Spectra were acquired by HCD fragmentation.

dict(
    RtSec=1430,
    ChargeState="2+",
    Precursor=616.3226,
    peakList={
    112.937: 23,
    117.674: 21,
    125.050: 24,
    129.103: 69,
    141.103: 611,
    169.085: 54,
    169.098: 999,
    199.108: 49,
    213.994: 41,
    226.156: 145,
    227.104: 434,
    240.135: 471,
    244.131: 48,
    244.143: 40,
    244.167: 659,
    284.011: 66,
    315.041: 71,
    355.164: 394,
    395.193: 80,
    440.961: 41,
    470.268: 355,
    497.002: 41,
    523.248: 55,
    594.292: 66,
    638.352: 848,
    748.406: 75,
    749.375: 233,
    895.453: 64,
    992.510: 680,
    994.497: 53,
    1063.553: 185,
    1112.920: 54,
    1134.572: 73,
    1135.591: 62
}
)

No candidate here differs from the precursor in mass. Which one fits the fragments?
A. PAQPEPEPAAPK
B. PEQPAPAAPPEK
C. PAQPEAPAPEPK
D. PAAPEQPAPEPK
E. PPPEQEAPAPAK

D
Looking at matched b and y ions, we get 5 for A, 5 for B, 8 for C, 10 for D and 1 for E.

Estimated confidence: 0.99
Identified fragments: y2 +PK 244.17; y4 +PE 470.27; y6 +PA 638.35; y8 +EQ 895.45; y9 +P 992.51; y10 +A 1063.55; y11 +A 1134.57; b2 +PA 169.10; b3 +A 240.14; b6 +PEQ 594.29; y1-18 129.10; y2-18 226.16; y7-18 748.41; a2 141.10; internal PE-28 199.11; internal PE 227.10; internal PEQ 355.16; internal PAPE 395.19